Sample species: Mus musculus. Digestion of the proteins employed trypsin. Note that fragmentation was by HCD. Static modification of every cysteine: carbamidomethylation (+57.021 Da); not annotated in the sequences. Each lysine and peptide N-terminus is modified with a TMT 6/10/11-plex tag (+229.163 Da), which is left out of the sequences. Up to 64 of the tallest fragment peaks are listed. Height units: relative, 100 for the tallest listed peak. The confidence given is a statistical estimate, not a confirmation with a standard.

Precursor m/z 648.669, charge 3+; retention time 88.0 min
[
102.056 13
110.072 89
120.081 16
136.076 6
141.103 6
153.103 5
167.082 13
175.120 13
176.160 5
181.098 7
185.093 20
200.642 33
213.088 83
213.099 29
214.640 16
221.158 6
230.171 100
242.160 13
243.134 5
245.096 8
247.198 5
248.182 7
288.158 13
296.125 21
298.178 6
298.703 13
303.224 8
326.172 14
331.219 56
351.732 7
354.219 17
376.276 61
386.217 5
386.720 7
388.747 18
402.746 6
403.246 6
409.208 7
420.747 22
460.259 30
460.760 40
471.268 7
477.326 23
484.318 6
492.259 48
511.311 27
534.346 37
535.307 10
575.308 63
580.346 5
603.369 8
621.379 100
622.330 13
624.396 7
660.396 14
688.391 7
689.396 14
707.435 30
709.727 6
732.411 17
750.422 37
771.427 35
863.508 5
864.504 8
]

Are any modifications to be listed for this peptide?
Modified: yes (oxidation on M3 and phosphorylation on T5).

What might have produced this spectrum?
* TPM[Oxidation]IT[Phospho]PDLESGTK | confident

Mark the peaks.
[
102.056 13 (E immonium)
110.072 89 (unknown)
120.081 16 (unknown)
136.076 6 (unknown)
141.103 6 (unknown)
153.103 5 (unknown)
167.082 13 (unknown)
175.120 13 (unknown)
176.160 5 (unknown)
181.098 7 (unknown)
185.093 20 (unknown)
200.642 33 (unknown)
213.088 83 (unknown)
213.099 29 (unknown)
214.640 16 (unknown)
221.158 6 (unknown)
230.171 100 (intact tag)
242.160 13 (unknown)
243.134 5 (unknown)
245.096 8 (unknown)
247.198 5 (unknown)
248.182 7 (unknown)
288.158 13 (unknown)
296.125 21 (unknown)
298.178 6 (unknown)
298.703 13 (unknown)
303.224 8 (a1)
326.172 14 (PDL internal)
331.219 56 (b1)
351.732 7 (unknown)
354.219 17 (unknown)
376.276 61 (y1)
386.217 5 (unknown)
386.720 7 (unknown)
388.747 18 (unknown)
402.746 6 (unknown)
403.246 6 (unknown)
409.208 7 (unknown)
420.747 22 (unknown)
460.259 30 (unknown)
460.760 40 (unknown)
471.268 7 (unknown)
477.326 23 (y2)
484.318 6 (unknown)
492.259 48 (unknown)
511.311 27 (b3-CH4SO)
534.346 37 (y3)
535.307 10 (unknown)
575.308 63 (b3)
580.346 5 (unknown)
603.369 8 (y4-H2O)
621.379 100 (y4)
622.330 13 (unknown)
624.396 7 (b4-CH4SO)
660.396 14 (a4)
688.391 7 (b4)
689.396 14 (unknown)
707.435 30 (unknown)
709.727 6 (unknown)
732.411 17 (y5-H2O)
750.422 37 (y5)
771.427 35 (b5-H3PO4)
863.508 5 (y6)
864.504 8 (unknown)
]

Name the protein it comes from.
Plexin-A1 (Plxna1, P70206), residues 1638 to 1650.

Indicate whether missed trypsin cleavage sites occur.
None were missed.

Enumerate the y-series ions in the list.
y1, y2, y3, y4, y5 and y6.

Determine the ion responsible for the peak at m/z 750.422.
m/z 750.422: y5, the last 5 residues (ESGTK), charge 1+.